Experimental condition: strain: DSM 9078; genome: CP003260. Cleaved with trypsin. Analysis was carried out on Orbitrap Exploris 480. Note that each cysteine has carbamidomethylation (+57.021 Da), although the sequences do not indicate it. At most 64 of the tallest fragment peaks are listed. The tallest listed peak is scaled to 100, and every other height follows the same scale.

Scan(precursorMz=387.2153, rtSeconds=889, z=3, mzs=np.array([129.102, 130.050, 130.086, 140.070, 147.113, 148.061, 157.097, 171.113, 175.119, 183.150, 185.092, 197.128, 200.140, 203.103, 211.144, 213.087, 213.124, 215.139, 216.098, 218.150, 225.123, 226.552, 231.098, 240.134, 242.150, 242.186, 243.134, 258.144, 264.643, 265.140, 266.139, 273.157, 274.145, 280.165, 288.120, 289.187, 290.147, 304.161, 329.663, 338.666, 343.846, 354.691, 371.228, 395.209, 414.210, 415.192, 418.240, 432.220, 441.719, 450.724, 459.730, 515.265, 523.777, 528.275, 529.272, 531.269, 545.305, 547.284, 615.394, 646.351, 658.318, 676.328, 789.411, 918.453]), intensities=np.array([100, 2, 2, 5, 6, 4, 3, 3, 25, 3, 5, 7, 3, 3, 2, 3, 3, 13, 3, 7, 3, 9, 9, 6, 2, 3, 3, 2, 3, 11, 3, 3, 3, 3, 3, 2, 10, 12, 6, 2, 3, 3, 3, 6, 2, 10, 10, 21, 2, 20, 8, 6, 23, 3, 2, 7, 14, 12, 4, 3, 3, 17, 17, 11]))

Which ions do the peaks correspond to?
m/z 175.12: y1
m/z 290.15: y2
m/z 418.24: y3
m/z 547.28: y4
m/z 274.15: y4^2+
m/z 676.33: y5
m/z 338.67: y5^2+
m/z 789.41: y6
m/z 395.21: y6^2+
m/z 918.45: y7
m/z 459.73: y7^2+
m/z 523.78: y8^2+
m/z 242.19: b2
m/z 371.23: b3
m/z 529.27: y4-H2O
m/z 265.14: y4-H2O^2+
m/z 658.32: y5-H2O
m/z 329.66: y5-H2O^2+
m/z 450.72: y7-H2O^2+
m/z 515.27: y8-NH3^2+

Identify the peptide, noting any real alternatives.
LKELEEKDR (99%)

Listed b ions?
b2 and b3.

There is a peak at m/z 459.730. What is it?
That's y7^2+ at m/z 459.730, in other words the last 7 residues (ELEEKDR), charge 2+.

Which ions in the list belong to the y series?
y1, y2, y3, y4, y5, y6, y7 and y8.